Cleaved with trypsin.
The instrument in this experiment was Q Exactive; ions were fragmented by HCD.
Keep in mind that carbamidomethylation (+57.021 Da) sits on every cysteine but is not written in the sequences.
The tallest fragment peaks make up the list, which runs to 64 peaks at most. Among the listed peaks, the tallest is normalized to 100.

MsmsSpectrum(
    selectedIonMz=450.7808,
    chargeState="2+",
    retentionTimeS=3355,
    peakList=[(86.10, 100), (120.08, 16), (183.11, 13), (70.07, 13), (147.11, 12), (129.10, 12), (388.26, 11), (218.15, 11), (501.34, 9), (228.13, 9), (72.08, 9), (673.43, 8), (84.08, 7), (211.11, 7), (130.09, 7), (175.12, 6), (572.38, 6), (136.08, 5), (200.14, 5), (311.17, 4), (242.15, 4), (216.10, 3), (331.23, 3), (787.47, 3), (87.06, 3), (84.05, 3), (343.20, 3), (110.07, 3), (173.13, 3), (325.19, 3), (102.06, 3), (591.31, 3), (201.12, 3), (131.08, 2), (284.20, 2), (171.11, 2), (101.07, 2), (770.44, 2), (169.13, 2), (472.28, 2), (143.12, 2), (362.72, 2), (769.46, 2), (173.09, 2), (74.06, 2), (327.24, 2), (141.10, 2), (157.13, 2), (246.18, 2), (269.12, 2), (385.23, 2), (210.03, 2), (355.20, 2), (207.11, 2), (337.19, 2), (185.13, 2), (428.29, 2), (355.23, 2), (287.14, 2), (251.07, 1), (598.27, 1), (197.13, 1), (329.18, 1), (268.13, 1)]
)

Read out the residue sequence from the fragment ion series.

The uncharged mass of the precursor at m/z 450.7808 (2+) is 899.547 Da.

Beginning at water plus a proton (19.018), read the y ions from the C-terminus:
y1 147.11: +128.09 = K
y2 218.15: +71.04 = A
y3 331.23: +113.08 = L/I
y4 388.26: +57.03 = G
y5 501.34: +113.08 = L/I
y6 572.38: +71.04 = A
y7 673.43: +101.05 = T
y8 787.47: +114.04 = N
From: last y ion; to: whole peptide (MH+); difference: 113.08 = L/I

b series, read from the N-terminus, beginning at a proton (1.007):
b2 228.13: +227.12 = a gap, perhaps A + R, or L/I + N, or Q + V
b3 329.18: +101.05 = T

The peptide assignment is LNTALGLAK, for which the calculated mass is 899.544 Da. Note that the steps do not separate L from I.

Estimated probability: 99%
Peak annotations: y1 at 147.11, y2 at 218.15, y3 at 331.23, y4 at 388.26, y5 at 501.34, y6 at 572.38, y7 at 673.43, y8 at 787.47, b2 at 228.13, b3 at 329.18, y1-H2O at 129.10, y1-NH3 at 130.09, y2-NH3 at 201.12, y8-H2O at 769.46, y8-NH3 at 770.44, y8-H2O^2+ at 385.23, b2-NH3 at 211.11, b3-H2O at 311.17, a2 at 200.14, int(LG-CO) at 143.12, int(AL-CO) at 157.13, int(LG) at 171.11, int(TA) at 173.09, int(AL) at 185.13, int(NT) at 216.10, int(ALG) at 242.15, int(NTA-H2O) at 269.12, int(LGL) at 284.20, int(NTA) at 287.14, int(TALG) at 343.20, int(ALGL) at 355.23, immonium T at 74.06, immonium K-NH3 at 84.08, immonium L/I at 86.10, immonium N at 87.06